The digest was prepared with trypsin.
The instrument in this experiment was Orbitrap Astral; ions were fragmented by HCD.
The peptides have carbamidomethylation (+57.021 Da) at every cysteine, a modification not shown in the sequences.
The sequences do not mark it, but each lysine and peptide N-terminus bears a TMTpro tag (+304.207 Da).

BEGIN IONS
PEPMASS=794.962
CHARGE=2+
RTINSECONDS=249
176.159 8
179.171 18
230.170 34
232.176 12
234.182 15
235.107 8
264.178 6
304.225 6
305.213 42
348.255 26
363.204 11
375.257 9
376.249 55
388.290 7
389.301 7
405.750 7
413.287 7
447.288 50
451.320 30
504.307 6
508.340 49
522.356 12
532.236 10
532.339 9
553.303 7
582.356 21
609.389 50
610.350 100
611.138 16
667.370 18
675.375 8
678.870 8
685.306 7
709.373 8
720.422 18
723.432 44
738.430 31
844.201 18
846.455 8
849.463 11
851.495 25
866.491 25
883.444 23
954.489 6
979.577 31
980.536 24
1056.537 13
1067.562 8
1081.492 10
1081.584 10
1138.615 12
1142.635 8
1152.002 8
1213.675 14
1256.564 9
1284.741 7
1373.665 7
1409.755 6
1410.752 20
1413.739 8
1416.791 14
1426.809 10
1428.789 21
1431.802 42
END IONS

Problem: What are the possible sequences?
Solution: AAYLQETGK 0.99

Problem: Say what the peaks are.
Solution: 451.320 -> y1 +K | 508.340 -> y2 +G | 609.389 -> y3 +T | 738.430 -> y4 +E | 866.491 -> y5 +Q | 979.577 -> y6 +L | 1142.635 -> y7 +Y | 1213.675 -> y8 +A | 376.249 -> b1 +A | 447.288 -> b2 +A | 610.350 -> b3 +Y | 723.432 -> b4 +L | 851.495 -> b5 +Q | 980.536 -> b6 +E | 1081.584 -> b7 +T | 1138.615 -> b8 +G | 720.422 -> y4-H2O | 849.463 -> y5-NH3 | 348.255 -> a1 | 582.356 -> a3 | 235.107 -> int(AY) | 305.213 -> tag ion